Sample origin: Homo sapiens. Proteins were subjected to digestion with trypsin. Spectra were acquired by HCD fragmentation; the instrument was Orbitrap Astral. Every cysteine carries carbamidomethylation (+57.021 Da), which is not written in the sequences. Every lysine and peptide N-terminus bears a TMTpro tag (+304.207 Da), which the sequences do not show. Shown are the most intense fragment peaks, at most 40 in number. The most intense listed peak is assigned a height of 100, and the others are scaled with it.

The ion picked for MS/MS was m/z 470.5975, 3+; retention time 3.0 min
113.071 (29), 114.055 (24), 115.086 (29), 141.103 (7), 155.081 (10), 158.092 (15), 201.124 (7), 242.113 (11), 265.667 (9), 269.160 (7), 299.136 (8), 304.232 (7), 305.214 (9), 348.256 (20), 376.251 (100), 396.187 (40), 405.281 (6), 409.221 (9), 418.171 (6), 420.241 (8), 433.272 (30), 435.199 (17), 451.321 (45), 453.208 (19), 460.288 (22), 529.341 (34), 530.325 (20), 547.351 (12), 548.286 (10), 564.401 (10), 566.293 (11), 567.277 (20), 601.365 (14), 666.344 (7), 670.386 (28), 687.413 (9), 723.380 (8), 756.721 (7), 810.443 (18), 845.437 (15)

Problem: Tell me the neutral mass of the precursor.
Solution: It is 1408.771 Da, since (m/z − 1.00728) × 3 gives that value.

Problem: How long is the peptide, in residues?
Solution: 10 amino acid residues.

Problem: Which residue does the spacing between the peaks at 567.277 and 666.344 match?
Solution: Gap: 99.067 | Match: valine (V) | Residue mass: 99.068

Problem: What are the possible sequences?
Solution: DM[Oxidation]VGQVAITR (firm)

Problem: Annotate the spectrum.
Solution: 460.29 is y4, 687.41 is y6, 420.24 is b1, 567.28 is b2, 666.34 is b3, 158.09 is y1-NH3, 670.39 is y6-NH3, 305.21 is intact tag

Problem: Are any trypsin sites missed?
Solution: It has none.

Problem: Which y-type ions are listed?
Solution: y4 and y6.

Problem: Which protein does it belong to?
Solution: 2-oxoglutarate dehydrogenase complex component E1 (OGDH, Q02218), residues 920 to 929.

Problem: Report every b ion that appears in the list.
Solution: b1, b2 and b3.